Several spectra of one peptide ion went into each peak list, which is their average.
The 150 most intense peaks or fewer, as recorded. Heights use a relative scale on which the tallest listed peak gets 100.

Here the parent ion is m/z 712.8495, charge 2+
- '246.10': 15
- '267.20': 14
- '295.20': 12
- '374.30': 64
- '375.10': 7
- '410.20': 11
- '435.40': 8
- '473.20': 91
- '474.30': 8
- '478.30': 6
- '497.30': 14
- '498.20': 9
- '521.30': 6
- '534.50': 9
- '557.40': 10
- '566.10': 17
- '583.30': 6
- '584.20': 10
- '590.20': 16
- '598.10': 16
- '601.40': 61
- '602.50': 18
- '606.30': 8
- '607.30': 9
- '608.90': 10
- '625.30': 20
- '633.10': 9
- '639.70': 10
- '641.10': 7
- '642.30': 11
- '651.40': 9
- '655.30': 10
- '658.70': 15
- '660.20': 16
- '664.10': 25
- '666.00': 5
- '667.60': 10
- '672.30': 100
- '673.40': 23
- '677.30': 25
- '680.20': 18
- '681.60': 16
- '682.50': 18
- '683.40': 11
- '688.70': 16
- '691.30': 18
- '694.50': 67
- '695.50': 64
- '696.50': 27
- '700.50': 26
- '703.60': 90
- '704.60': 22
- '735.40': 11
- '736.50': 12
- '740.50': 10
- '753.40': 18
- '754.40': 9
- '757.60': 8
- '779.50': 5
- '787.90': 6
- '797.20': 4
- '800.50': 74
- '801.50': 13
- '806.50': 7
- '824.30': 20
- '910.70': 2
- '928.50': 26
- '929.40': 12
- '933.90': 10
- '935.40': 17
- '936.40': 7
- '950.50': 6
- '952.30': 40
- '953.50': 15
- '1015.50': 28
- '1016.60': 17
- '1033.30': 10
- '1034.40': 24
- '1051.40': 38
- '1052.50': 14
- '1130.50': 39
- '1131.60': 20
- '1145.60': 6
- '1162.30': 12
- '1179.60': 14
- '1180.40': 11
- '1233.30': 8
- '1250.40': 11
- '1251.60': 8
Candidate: FFDSQQAQVQAR (very high)
Elemental formula: C62H93N19O20; Calculated monoisotopic mass: 1423.6844 Da; Intensity explained: 60%; Bond coverage: 10 of 11; From protein: SWI/SNF chromatin-remodeling complex subunit snf30 (snf30, Q9P7S6); Protein positions: 249-260; Taxon: Schizosaccharomyces pombe
Annotation:
ion	m/z
y2	246.10
y3	374.30
y4	473.20
y5	601.40
y6	672.30
y7	800.50
y8	928.50
y9	1015.50
y10	1130.50
b2	295.20
b3	410.20
b4	497.30
b5	625.30
b6	753.40
b7	824.30
b8	952.30
b9	1051.40
b10	1179.60
b11	1250.40
y5-H2O	583.30
y6-NH3	655.30
b5-H2O	607.30
b7-H2O	806.50
b8-NH3	935.40
b9-NH3	1034.40
a2	267.20
prec-H2O²⁺	703.60
y3 13C	375.10
y4 13C	474.30
y5 13C	602.50
y6 13C	673.40
b6 13C	754.40
y7 13C	801.50
y8 13C	929.40
b8-NH3 13C	936.40
y9 13C	1016.60
b9 13C	1052.50
y10 13C	1131.60
b10 13C	1180.40
b11 13C	1251.60

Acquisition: Sample: Schizosaccharomyces pombe. Acquired with CID fragmentation. Fragment m/z values are accurate only to about 0.5.